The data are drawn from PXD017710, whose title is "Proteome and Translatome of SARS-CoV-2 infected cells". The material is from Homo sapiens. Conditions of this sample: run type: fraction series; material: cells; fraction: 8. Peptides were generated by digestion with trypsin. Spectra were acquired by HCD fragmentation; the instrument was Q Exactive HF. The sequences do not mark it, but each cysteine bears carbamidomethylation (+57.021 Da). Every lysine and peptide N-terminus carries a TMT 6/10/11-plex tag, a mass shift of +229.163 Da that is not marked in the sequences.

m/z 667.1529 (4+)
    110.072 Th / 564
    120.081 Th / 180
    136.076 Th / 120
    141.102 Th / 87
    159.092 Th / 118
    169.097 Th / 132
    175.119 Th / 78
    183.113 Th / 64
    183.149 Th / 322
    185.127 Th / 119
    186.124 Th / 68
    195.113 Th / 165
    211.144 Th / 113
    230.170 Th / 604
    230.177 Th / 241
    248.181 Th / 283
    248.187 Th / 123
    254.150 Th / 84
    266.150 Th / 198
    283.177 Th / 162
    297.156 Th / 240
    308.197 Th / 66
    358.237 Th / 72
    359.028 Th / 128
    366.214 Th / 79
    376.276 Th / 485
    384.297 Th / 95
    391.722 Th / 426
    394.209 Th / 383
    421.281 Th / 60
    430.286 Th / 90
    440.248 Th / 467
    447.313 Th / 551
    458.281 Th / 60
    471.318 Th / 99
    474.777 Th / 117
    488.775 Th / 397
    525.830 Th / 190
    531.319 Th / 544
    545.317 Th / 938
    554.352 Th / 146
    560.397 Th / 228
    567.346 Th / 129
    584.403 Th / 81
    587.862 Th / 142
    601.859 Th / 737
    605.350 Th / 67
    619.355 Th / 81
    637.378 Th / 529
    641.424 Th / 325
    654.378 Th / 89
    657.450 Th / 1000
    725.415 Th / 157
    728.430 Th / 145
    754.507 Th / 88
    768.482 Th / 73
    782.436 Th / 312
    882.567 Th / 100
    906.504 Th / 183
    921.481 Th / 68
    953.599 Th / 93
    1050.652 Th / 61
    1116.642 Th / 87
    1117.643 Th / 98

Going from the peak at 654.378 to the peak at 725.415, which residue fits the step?
For a gap of 71.037, the match is alanine (A), with residue mass 71.037.

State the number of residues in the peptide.
Length: 23 residues.

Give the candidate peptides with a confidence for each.
  SLHSAGPPLLAVTAAPPAQPLAK - 99%

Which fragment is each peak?
657.450 → y4
545.317 → b9++
601.859 → b10++
230.170 → tag ion
110.072 → immonium H
447.313 → y2
637.378 → b11++
376.276 → y1
440.248 → b7++
391.722 → b6++
488.775 → b8++
394.209 → PPAQ internal
183.149 → PL-CO internal
782.436 → b6
297.156 → PAQ internal
560.397 → y3
266.150 → APP internal
525.830 → y8++
195.113 → PP internal
725.415 → b5
728.430 → b13-H2O++
169.097 → AP internal
567.346 → b3
185.127 → LA internal
211.144 → PL internal
953.599 → y7
430.286 → b2
654.378 → b4
141.102 → AP-CO internal
768.482 → y5-NH3
308.197 → PPL internal
1050.652 → y8
421.281 → PPLL internal